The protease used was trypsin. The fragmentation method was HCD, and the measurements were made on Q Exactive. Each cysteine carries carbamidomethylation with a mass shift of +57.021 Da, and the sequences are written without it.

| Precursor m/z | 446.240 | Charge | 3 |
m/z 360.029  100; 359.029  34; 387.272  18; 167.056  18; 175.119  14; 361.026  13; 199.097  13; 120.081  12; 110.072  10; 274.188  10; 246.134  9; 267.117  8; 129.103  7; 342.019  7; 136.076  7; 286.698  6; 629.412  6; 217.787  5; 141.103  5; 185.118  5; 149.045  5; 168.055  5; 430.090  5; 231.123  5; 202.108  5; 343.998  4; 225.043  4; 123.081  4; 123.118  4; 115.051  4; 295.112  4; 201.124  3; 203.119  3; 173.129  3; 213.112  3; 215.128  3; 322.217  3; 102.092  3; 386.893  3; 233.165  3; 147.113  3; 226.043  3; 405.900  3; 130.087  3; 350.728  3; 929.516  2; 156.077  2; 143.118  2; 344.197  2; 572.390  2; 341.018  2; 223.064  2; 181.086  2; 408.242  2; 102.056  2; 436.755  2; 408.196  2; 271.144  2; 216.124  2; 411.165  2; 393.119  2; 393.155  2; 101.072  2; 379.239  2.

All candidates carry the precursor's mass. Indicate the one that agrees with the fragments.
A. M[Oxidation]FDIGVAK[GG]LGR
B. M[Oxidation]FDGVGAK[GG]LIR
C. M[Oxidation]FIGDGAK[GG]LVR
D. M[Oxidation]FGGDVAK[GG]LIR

C, that is, M[Oxidation]FIGDGAK[GG]LVR. Per candidate, the matched b and y ions number 3 for A, 3 for B, 10 for C and 3 for D.

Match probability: 0.99
What each peak is: 387.272: y3; 175.119: y1; 120.081: imm(F); 274.188: y2; 267.117: a2; 629.412: y4; 295.112: b2; 350.728: y5^2; 929.516: y8; 344.197: b3-CH4SO; 436.755: y7^2; 408.196: b3; 379.239: y6^2